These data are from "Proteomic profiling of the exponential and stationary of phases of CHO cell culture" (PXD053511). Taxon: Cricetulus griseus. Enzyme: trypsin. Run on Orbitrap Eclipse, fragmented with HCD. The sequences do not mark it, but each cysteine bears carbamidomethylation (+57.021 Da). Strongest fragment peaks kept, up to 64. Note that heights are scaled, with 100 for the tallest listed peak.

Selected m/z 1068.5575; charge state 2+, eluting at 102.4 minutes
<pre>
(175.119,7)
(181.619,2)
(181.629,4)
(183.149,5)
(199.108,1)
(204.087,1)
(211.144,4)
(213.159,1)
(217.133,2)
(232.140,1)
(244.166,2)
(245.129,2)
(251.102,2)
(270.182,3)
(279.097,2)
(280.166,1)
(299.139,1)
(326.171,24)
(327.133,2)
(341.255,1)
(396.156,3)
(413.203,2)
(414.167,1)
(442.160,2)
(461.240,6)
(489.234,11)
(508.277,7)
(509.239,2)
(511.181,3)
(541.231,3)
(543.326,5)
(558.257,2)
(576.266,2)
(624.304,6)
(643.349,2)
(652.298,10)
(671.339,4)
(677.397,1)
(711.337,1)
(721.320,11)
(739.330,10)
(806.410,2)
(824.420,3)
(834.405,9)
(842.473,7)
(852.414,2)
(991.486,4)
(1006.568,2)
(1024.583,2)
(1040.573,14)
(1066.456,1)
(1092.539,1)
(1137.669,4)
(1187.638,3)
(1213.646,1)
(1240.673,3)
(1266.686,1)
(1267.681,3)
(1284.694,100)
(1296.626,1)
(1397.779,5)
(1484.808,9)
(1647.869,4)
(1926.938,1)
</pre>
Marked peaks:
175.119	y1 +R
232.140	y2 +G
543.326	y5 +PLT
842.473	y8 +PTT
1040.573	y10 +PT
1187.638	y11 +F
1284.694	y12 +P
1397.779	y13 +I
1484.808	y14 +S
1647.869	y15 +Y
211.144	b2 +PL
326.171	b3 +D
489.234	b4 +Y
652.298	b5 +Y
739.330	b6 +S
852.414	b7 +I
1266.686	y12-H2O
721.320	b6-H2O
834.405	b7-H2O
183.149	a2
461.240	a4
624.304	a5
711.337	a6
824.420	a7
199.108	PT internal
217.133	PF-CO internal
245.129	PF internal
251.102	YS internal
279.097	DY internal
299.139	YY-CO internal
327.133	YY internal
396.156	YYS-H2O internal
414.167	YYS internal
442.160	DYY internal
Best match: PLDYYSIPFPTPTTPLTGR
Match probability: 99%
Next best: n/a
Chemical formula: C101H150N22O29; Calculated mass: 2135.0939 Da; Precursor error: +3.1 ppm; Bonds covered: 12 of 18; From protein: Ubiquitin-associated protein 2-like isoform X29 (Ubap2l, A0A9J7JBD5); Protein positions: 862-880; Species: Cricetulus griseus; Neutral mass: 2135.100 Da; Cleavage: one end was not made by the enzyme; Order not shown by the fragments: P1-L2, P10-T11, P12-T14, P15-T17